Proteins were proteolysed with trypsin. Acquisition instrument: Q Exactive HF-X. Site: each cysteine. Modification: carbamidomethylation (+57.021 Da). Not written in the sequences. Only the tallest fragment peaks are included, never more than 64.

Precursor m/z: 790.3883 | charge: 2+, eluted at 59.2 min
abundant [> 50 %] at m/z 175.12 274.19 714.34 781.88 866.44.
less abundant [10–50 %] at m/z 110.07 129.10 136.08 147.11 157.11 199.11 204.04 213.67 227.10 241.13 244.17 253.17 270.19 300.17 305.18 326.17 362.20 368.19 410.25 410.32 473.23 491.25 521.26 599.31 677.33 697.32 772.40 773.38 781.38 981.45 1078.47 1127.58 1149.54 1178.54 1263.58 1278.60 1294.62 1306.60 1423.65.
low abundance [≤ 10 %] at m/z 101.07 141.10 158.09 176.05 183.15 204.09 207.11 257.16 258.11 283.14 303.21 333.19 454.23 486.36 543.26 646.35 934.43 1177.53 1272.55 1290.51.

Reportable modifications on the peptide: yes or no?
Nope.

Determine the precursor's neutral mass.
By the relation M = (m/z − 1.00728) × 2, M is 1578.762 Da.

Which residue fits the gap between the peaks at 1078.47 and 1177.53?
A gap of 99.06 fits valine (V), residue mass 99.07.

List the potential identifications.
RELAEDGYSGVEVR
Match confidence: very high, 99%
Other contenders: none in contention

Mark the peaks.
136.08: immonium Y, 157.11: y1-H2O, 158.09: y1-NH3, 175.12: y1, 257.16: y2-NH3, 274.19: y2, 599.31: b5, 646.35: y6, 697.32: b6-NH3, 714.34: b6, 781.38: prec-H2O++, 781.88: prec-NH3++, 866.44: y8, 934.43: b8, 981.45: y9, 1078.47: b10, 1149.54: a11, 1177.53: b11, 1178.54: b11 M+1, 1278.60: a12, 1294.62: y12, 1306.60: b12, 1423.65: y13

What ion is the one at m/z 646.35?
The peak at m/z 646.35 belongs to y6, i.e. the last 6 residues (SGVEVR), charge 1+.

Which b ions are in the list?
b5, b6, b8, b10, b11 and b12.

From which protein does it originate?
40S ribosomal protein S3 (DPMN_117223, A0A9D4KPG3, Dreissena polymorpha), residues 27 to 40.